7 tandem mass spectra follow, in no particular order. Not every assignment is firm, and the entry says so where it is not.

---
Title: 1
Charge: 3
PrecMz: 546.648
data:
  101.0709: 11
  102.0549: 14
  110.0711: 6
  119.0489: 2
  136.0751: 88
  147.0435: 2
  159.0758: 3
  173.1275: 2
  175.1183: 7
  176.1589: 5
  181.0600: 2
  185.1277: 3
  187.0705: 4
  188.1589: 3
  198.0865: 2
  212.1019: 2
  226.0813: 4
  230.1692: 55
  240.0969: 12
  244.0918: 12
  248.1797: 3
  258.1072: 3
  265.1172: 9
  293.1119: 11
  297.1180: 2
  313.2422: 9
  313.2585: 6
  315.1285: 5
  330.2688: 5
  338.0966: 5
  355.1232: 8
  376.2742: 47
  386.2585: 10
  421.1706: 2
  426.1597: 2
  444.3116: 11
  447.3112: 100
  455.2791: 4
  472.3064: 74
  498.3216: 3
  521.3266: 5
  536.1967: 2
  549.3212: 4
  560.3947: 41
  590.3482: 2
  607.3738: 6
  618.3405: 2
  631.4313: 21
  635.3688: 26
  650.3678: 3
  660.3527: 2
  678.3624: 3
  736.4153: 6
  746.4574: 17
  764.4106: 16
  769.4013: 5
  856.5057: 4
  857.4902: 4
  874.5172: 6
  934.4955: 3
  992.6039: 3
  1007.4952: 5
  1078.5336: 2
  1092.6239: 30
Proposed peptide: NK[+229.1629]QEYDALAK[+229.1629]
Match confidence: firm
Formula: C67[13C]8H122N16[15N]2O22
Bonds covered: 6 of 9
Species: Nematostella vectensis
Stretches of unproven order: N1-K2, Q3-Y5
Fragment matches: 376.2742 y1, 447.3112 y2, 560.3947 y3, 631.4313 y4, 746.4574 y5, 472.3064 b2, 1007.4952 b6, 1078.5336 b7, 455.2791 b2-17, 444.3116 a2, 159.0758 DA-28 internal, 185.1277 AL internal, 187.0705 DA internal, 240.0969 QE-18 internal, 258.1072 QE internal, 265.1172 EY-28 internal, 293.1119 EY internal, 421.1706 QEY internal, 536.1967 QEYD internal, 101.0709 immonium Q, 102.0549 immonium E, 136.0751 immonium Y, 230.1692 intact tag

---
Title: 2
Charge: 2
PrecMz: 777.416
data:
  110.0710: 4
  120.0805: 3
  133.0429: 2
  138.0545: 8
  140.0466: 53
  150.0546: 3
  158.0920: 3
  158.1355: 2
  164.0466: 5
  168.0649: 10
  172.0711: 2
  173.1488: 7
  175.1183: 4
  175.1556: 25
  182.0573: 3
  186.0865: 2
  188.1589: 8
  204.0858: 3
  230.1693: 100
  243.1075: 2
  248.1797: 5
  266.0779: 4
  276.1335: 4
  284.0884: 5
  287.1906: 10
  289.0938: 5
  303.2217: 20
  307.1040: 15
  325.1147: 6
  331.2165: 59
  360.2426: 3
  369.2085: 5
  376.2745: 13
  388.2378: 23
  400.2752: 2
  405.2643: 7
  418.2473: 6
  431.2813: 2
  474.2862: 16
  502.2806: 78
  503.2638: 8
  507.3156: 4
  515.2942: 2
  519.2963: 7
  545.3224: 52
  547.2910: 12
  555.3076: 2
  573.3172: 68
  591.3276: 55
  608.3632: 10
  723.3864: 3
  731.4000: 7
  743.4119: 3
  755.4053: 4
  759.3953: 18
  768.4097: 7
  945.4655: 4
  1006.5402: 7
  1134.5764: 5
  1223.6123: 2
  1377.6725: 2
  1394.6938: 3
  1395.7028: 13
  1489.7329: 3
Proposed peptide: [+229.1629]-TSEPVSDTMK[+229.1629] at M+1
Match confidence: firm
Formula: C60[13C]8H115N13[15N]2O23S
Bonds covered: 8 of 9
Species: Nematostella vectensis
Stretches of unproven order: P4-V5
Fragment matches: 376.2745 y1, 507.3156 y2, 608.3632 y3, 723.3864 y4, 1006.5402 y7, 331.2165 b1, 418.2473 b2, 547.2910 b3, 743.4119 b5, 945.4655 b7, 591.3276 y3-17, 303.2217 a1, 519.2963 a3, 768.4097 p-17^2, 230.1693 intact tag

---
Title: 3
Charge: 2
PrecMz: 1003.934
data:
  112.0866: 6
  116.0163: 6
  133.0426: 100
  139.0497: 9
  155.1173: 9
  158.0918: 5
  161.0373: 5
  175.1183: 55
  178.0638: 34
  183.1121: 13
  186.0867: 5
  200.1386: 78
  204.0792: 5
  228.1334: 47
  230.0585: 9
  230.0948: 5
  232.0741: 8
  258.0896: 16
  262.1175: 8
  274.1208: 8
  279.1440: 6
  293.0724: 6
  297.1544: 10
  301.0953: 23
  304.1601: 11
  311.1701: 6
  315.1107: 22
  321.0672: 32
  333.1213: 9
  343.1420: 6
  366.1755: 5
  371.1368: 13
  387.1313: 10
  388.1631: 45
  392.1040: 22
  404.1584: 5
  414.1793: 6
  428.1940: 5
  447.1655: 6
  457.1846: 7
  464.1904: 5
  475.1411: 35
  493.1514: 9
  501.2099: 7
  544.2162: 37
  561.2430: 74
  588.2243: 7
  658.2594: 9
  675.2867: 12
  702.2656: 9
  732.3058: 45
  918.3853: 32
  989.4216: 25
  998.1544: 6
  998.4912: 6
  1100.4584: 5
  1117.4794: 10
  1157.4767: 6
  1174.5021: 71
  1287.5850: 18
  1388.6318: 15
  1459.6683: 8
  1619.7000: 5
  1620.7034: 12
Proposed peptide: NLC[+57.0215]C[+57.0215]ATIGQAWGNPC[+57.0215]ER
Match confidence: firm
Formula: C81H127N27O27S3
Bonds covered: 15 of 16
Species: Nematostella vectensis
Stretches of unproven order: N1-L2
Fragment matches: 175.1183 y1, 304.1601 y2, 464.1904 y3, 561.2430 y4, 675.2867 y5, 732.3058 y6, 918.3853 y7, 989.4216 y8, 1117.4794 y9, 1174.5021 y10, 1287.5850 y11, 1388.6318 y12, 1459.6683 y13, 1619.7000 y14, 228.1334 b2, 388.1631 b3, 158.0918 y1-17, 447.1655 y3-17, 544.2162 y4-17, 658.2594 y5-17, 1100.4584 y9-17, 1157.4767 y10-17, 371.1368 b3-17, 702.2656 b6-18, 200.1386 a2, 186.0867 GQ internal, 204.0792 C[+57.0215]A-28 internal, 230.0948 PC[+57.0215]-28 internal, 232.0741 C[+57.0215]A internal, 258.0896 PC[+57.0215] internal, 274.1208 LC[+57.0215] internal, 293.0724 C[+57.0215]C[+57.0215]-28 internal, 315.1107 C[+57.0215]AT-18 internal, 321.0672 C[+57.0215]C[+57.0215] internal, 333.1213 C[+57.0215]AT internal, 387.1313 PC[+57.0215]E internal, 392.1040 C[+57.0215]C[+57.0215]A internal, 493.1514 C[+57.0215]C[+57.0215]AT internal, 112.0866 immonium R-17, 133.0426 immonium C(cam)

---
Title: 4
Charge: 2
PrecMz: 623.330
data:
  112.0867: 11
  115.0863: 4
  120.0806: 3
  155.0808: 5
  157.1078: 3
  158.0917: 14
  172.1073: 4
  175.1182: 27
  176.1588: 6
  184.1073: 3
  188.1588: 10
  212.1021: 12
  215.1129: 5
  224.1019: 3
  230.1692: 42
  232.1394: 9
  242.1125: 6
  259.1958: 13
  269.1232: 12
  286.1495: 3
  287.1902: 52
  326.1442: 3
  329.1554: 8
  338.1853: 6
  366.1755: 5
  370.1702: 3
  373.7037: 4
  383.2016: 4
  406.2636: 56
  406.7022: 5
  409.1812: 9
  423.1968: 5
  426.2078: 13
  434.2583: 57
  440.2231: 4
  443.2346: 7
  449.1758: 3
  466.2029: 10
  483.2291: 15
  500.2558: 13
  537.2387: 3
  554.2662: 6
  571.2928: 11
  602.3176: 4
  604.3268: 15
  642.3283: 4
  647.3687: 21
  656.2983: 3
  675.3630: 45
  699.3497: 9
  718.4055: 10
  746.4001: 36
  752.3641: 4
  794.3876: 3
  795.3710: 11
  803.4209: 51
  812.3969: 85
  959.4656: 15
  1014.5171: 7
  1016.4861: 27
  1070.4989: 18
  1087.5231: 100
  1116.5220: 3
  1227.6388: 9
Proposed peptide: [+229.1629]-GFP[+15.9949]GAAGPNGR
Match confidence: good
Formula: C51[13C]4H85N16[15N]O16
Bonds covered: 9 of 10
Species: Nematostella vectensis
Stretches of unproven order: P8-N9
Fragment matches: 175.1182 y1, 232.1394 y2, 443.2346 y4, 500.2558 y5, 571.2928 y6, 286.1495 y6^2, 642.3283 y7, 699.3497 y8, 812.3969 y9, 406.7022 y9^2, 959.4656 y10, 287.1902 b1, 434.2583 b2, 604.3268 b4, 675.3630 b5, 746.4001 b6, 803.4209 b7, 1014.5171 b9, 157.1078 y1-18, 158.0917 y1-17, 215.1129 y2-17, 329.1554 y3-17, 426.2078 y4-17, 483.2291 y5-17, 554.2662 y6-17, 795.3710 y9-17, 259.1958 a1, 406.2636 a2, 647.3687 a5, 718.4055 a6, 155.0808 GP internal, 184.1073 PN-28 internal, 212.1021 PN internal, 242.1125 P[+15.9949]GA internal, 269.1232 GPN internal, 326.1442 GPNG internal, 370.1702 P[+15.9949]GAAG internal, 112.0867 immonium R-17, 120.0806 immonium F, 230.1692 intact tag

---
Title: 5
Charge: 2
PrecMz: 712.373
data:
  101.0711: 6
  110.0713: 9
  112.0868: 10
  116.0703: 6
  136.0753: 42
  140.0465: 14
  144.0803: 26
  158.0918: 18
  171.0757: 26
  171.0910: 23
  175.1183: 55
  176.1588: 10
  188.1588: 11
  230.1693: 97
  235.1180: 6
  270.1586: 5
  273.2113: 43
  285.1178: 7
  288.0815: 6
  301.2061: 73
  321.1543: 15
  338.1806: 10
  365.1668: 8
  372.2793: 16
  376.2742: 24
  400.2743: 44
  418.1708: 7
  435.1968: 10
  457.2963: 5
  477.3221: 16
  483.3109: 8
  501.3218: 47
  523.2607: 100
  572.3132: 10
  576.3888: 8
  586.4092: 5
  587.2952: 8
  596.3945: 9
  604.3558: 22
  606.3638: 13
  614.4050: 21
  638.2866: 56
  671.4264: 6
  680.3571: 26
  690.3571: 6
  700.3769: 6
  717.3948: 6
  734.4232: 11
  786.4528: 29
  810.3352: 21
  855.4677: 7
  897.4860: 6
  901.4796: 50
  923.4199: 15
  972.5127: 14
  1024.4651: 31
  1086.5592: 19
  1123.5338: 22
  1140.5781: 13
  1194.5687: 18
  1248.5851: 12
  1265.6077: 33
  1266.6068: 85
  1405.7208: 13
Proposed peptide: [+229.1629]-AVTIGDDANYR
Match confidence: firm
Formula: C58[13C]4H99N16[15N]O21
Bonds covered: 10 of 10
Species: Nematostella vectensis
Stretches of unproven order: none
Fragment matches: 175.1183 y1, 338.1806 y2, 523.2607 y4, 638.2866 y5, 810.3352 y7, 923.4199 y8, 1024.4651 y9, 1123.5338 y10, 301.2061 b1, 400.2743 b2, 501.3218 b3, 614.4050 b4, 671.4264 b5, 786.4528 b6, 901.4796 b7, 972.5127 b8, 1086.5592 b9, 158.0918 y1-17, 321.1543 y2-17, 435.1968 y3-17, 483.3109 b3-18, 596.3945 b4-18, 273.2113 a1, 372.2793 a2, 586.4092 a4, 288.0815 GDD internal, 112.0868 immonium R-17, 136.0753 immonium Y, 230.1693 intact tag

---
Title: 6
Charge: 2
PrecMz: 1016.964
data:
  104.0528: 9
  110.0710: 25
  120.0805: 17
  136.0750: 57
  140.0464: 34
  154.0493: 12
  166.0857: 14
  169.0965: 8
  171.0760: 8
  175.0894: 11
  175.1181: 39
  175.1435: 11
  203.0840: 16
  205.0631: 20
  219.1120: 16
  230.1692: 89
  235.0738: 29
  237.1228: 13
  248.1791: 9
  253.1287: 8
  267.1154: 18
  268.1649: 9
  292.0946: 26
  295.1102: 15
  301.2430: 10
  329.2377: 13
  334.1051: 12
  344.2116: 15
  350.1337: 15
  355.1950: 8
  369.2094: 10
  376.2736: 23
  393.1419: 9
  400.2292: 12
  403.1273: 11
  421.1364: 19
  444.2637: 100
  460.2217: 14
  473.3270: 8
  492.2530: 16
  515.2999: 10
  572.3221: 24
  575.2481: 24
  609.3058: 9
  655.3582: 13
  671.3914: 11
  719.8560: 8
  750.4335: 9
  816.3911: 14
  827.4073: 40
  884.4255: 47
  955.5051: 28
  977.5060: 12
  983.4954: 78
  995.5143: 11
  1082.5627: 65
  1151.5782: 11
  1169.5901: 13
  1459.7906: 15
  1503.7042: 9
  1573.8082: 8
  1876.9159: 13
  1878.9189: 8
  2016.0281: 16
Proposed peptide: [+229.1629]-VDPNGDGVVSM[+15.9949]GEYMAF
Match confidence: fair
Could also be: [+229.1629]-VDPNGDGVVSMGEYM[+15.9949]AF [speculative]
The doubt is over which residue is modified.
Species: Nematostella vectensis
Fragment matches for the leading candidate: 166.0857 y1, 237.1228 y2, 329.2377 b1, 444.2637 b2, 655.3582 b4, 827.4073 b6, 884.4255 b7, 983.4954 b8, 1082.5627 b9, 1169.5901 b10, 219.1120 y2-18, 1151.5782 b10-18, 301.2430 a1, 955.5051 a8, 292.0946 SM[+15.9949]G internal, 334.1051 M[+15.9949]GE internal, 350.1337 GEY internal, 421.1364 SM[+15.9949]GE internal, 104.0528 immonium M, 120.0805 immonium F, 136.0750 immonium Y, 230.1692 intact tag

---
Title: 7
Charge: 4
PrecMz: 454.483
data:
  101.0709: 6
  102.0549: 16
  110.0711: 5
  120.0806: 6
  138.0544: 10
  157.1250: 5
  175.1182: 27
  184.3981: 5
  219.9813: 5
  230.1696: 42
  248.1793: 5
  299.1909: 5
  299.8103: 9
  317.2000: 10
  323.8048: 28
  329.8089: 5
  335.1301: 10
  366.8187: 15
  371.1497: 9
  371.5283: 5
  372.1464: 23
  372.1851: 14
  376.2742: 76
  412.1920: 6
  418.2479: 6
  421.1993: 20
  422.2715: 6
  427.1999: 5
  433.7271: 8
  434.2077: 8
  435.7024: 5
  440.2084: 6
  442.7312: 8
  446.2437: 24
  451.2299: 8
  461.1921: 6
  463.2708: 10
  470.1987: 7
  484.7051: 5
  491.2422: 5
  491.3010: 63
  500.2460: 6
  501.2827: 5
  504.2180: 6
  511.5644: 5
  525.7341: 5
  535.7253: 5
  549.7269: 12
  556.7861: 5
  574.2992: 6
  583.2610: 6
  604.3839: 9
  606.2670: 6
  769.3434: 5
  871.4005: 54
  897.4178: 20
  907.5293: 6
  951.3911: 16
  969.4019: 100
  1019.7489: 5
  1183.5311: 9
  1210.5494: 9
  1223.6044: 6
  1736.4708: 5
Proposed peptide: [+229.1629]-SEQELDELLDK[+229.1629] with a calcium ion in place of two protons (+37.947 Da) (unlocalised)
Match confidence: good
Species: Nematostella vectensis
Fragment matches: 376.2742 y1, 491.3010 y2, 604.3839 y3, 500.2460 y6^2, 556.7861 y7^2, 317.2000 b1, 446.2437 b2, 574.2992 b3, 969.4019 b6, 491.2422 y6-18^2, 1223.6044 y8-18, 951.3911 b6-18, 418.2479 a2, 101.0709 immonium Q, 102.0549 immonium E, 230.1696 intact tag

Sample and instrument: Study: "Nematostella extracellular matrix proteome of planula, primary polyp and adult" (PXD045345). The biological source of the sample is Nematostella vectensis. Cleaved with trypsin. Mass spectrometer: Q Exactive.